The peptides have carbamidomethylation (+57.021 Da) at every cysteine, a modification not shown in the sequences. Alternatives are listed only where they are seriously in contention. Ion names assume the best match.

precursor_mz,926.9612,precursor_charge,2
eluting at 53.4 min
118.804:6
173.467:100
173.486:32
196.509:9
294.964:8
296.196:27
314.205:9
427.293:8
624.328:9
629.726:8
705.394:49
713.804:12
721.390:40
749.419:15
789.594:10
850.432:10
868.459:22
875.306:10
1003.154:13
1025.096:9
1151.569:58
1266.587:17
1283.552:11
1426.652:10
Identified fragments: 1151.569 -> y10 | 705.394 -> y6 | 296.196 -> b3-H2O | 868.459 -> y7 | 1266.587 -> y11 | 1426.652 -> y12 | 850.432 -> y7-H2O | 314.205 -> b3 | 427.293 -> b4
Best match: VTILCDPADYPSFLNK
Confidence: probable, 90%
Modified residues: only the fixed ones
Mass error: +0.1 ppm
Share of listed intensity explained: 42%
Backbone bonds with an ion: 6 of 15
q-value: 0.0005
Source protein: IMPcyclohydrolase/phosphoribosylaminoimidazoleca rboxamideformyltransferase (ade10, B6K7H0)
Protein's organism: Schizosaccharomyces japonicus
Measured neutral mass: 1851.908 Da
Order taken from the database: V1-I3, P7-D9, P11-K16

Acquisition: The sample was sourced from Schizosaccharomyces japonicus. Sample conditions: material: vegetative cells; genotype: parental strain (untagged); treatment: no bait (parental control); extract: streptavidin enrichment of biotinylated proteins. Proteins were cut into peptides with trypsin. For these measurements the instrument was Orbitrap Fusion and fragmentation was done by HCD.